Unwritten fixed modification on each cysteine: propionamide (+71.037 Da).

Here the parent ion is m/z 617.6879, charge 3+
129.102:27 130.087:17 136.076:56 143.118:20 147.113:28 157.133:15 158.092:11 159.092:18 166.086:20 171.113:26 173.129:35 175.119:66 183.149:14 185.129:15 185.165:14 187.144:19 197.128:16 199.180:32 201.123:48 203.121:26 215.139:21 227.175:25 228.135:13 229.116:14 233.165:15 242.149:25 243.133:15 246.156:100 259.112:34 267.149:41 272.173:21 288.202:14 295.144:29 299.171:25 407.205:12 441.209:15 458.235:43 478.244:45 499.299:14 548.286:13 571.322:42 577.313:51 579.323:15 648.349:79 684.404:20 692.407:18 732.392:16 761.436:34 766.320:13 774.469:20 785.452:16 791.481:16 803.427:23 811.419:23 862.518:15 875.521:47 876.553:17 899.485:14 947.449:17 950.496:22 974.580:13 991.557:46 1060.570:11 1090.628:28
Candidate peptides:
1. LLNTHLVAEVIAVATMR, probability 99%
Mods: none
Molecular formula: C82H143N23O23S
Theoretical neutral mass: 1850.0448 Da
Mass error: -1.6 ppm
Cleavages seen: 12 of 16
Precursor neutral mass: 1850.042 Da
Stretches of unproven order: N3-H5, T15-M16
Peak annotations:
- y1-NH3, 158.092
- y1, 175.119
- a2, 199.180
- b2, 227.175
- internal AVA, 242.149
- y3, 407.205
- y4, 478.244
- y11-H2O++, 571.322
- y5, 577.313
- b5, 579.323
- y6, 648.349
- b6, 692.407
- y7, 761.436
- b7, 791.481
- b8, 862.518
- b9, 991.557
- y10, 1060.570
- b10, 1090.628

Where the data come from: The sample was taken from Homo sapiens. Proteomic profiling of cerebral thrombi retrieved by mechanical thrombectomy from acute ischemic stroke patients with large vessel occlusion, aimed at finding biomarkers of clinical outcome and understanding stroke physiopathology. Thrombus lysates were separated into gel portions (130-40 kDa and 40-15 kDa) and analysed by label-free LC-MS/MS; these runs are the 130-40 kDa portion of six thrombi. Experimental condition: material: cerebral thrombus; clinical group: acute ischemic stroke with large vessel occlusion; treatment: mechanical thrombectomy; extract: gel portion 130-40 kDa, in-gel tryptic digest. Proteins were cut into peptides with trypsin. Instrument and fragmentation method: Q Exactive, HCD.